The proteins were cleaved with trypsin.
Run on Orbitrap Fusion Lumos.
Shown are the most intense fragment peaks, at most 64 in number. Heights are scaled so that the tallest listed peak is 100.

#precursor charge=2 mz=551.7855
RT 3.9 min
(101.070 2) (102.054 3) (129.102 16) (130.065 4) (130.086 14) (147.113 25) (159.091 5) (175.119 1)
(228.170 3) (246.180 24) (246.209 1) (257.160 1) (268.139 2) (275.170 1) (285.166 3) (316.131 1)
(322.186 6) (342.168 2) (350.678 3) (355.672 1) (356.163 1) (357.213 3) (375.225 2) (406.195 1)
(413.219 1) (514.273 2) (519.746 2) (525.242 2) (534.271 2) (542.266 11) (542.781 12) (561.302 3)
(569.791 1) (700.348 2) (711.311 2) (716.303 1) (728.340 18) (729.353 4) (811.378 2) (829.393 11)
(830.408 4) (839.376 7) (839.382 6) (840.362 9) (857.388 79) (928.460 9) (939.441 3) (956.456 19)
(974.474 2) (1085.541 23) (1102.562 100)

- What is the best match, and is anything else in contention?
  QRQEWEVK (0.99)

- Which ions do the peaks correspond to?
    101.070 a1
  102.054 imm E
  129.102 y1-H2O
  130.086 y1-NH3
  147.113 y1
  159.091 imm W
  228.170 y2-H2O
  246.180 y2
  268.139 b2-NH3
  285.166 b2
  316.131 internal EW
  355.672 b5-H2O^2
  356.163 b5-NH3^2
  357.213 y3-H2O
  375.225 y3
  514.273 a4
  525.242 b4-NH3
  542.266 b4
  542.781 precursor-H2O^2
  561.302 y4
  700.348 a5
  728.340 b5
  829.393 a6
  839.382 b6-H2O
  840.362 b6-NH3
  857.388 b6
  928.460 a7
  956.456 b7
  1102.562 precursor

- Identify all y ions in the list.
  y1, y2, y3 and y4.

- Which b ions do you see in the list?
  b2, b4, b5, b6 and b7.